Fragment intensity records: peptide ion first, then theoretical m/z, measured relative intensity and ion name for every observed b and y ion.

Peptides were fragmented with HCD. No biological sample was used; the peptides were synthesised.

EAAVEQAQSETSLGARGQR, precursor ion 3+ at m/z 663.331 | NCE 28
201.0870 9% = b_2+
272.1241 16% = b_3+
371.1925 5% = b_4+
422.7410 2% = y_8++
473.2649 3% = y_9++
500.2351 2% = b_5+
537.7861 3% = y_10++
581.3022 16% = y_11++
628.2937 1% = b_6+
645.3315 23% = y_12++
680.8500 44% = y_13++
744.8793 53% = y_14++
809.4006 100% = y_15++
858.9348 27% = y_16++
894.4534 19% = y_17++

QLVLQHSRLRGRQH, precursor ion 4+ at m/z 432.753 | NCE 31
156.0768 27% = y_1+
242.1499 3% = b_2+
337.1969 4% = y_8+++
382.8832 10% = y_9+++
425.5694 40% = y_10+++
463.2641 100% = y_11+++
482.2918 5% = b_12+++
496.2869 94% = y_12+++
505.2917 3% = y_8++
524.9780 18% = b_13+++
533.9816 17% = y_13+++
573.8212 2% = y_9++
637.8505 1% = y_10++

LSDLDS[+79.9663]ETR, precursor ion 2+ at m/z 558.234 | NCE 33
175.1190 34% = y_1+
201.1234 100% = b_2+
276.1666 50% = y_2+
316.1503 69% = b_3+
400.6629 14% = y_6++
405.2092 19% = y_3+
572.2076 28% = y_4+
687.2345 30% = y_5+
800.3186 46% = y_6+
915.3455 71% = y_7+
1002.3776 94% = y_8+

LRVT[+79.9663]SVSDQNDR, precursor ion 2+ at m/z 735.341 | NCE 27
175.1190 40% = y_1+
270.1924 13% = b_2+
290.1459 5% = y_2+
369.2609 8% = b_3+
532.2474 65% = y_4+
550.2749 23% = b_4+
647.2744 8% = y_5+
734.3064 27% = y_6+
736.3753 13% = b_6+
833.3748 19% = y_7+
920.4068 100% = y_8+
938.4343 38% = b_8+
1180.5358 7% = b_10+
1200.4893 8% = y_10+
1295.5627 16% = b_11+

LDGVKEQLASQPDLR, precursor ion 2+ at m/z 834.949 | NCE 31
175.1190 41% = y_1+
229.1183 15% = b_2+
286.1397 56% = b_3+
288.2030 49% = y_2+
500.2827 62% = y_4+
628.3413 13% = y_5+
642.8489 41% = y_11++
715.3734 54% = y_6+
720.8939 33% = y_13++
770.4043 23% = b_7+
778.4073 18% = y_14++
786.4105 72% = y_7+
899.4945 49% = y_8+
954.5255 15% = b_9+
1027.5531 54% = y_9+
1156.5957 100% = y_10+
1284.6907 33% = y_11+

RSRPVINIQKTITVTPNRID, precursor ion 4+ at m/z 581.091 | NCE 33
134.0448 14% = y_1+
200.6244 2% = b_3++
247.1288 3% = y_2+
307.6665 22% = y_5++
358.1903 8% = y_6++
398.2473 2% = b_10+++
400.2415 4% = b_3+
403.2299 2% = y_3+
412.2485 12% = b_7++
431.9298 31% = b_11+++
458.2484 3% = y_8++
468.7905 12% = b_8++
469.6245 13% = b_12+++
503.3071 7% = b_13+++
517.2729 8% = y_4+
532.8198 54% = b_9++
536.3299 7% = b_14+++
570.0125 4% = b_15+++
596.8673 77% = b_10++
614.3256 100% = y_5+
647.3911 24% = b_11++
703.9332 11% = b_12++
715.3734 66% = y_6+
754.4570 9% = b_13++
803.9912 3% = b_14++
814.4418 39% = y_7+
915.4894 56% = y_8+
1028.5735 12% = y_9+
1129.6212 4% = y_10+

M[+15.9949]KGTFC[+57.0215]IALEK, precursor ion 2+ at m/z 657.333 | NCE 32
147.1128 94% = y_1+
276.1554 47% = y_2+
371.1566 15% = b_6++
389.2395 30% = y_3+
573.3607 7% = y_5+
583.8156 7% = y_10++
733.3913 16% = y_6+
741.3058 13% = b_6+
854.3899 8% = b_7+
880.4597 26% = y_7+
925.4270 17% = b_8+
981.5074 16% = y_8+
1038.5288 100% = y_9+

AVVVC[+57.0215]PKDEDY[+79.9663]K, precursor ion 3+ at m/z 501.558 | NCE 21
171.1128 13% = b_2+
270.1812 2% = b_3+
390.1425 3% = y_2+
487.6970 1% = y_7++
567.7123 6% = y_8++
617.2465 19% = y_9++
666.7807 100% = y_10++
716.3149 3% = y_11++
974.3867 2% = y_7+

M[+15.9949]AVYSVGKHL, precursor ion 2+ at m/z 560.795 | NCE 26
132.1019 1% = y_1+
219.0798 48% = b_2+
269.1608 19% = y_2+
318.1482 70% = b_3+
397.2558 2% = y_3+
402.2242 3% = y_7++
451.7584 10% = y_8++
454.2773 14% = y_4+
481.2115 6% = b_4+
495.2473 12% = b_9++
553.3456 8% = y_5+
568.2436 2% = b_5+
640.3777 32% = y_6+
667.3120 2% = b_6+
803.4410 100% = y_7+
852.4284 3% = b_8+
902.5094 42% = y_8+
973.5466 8% = y_9+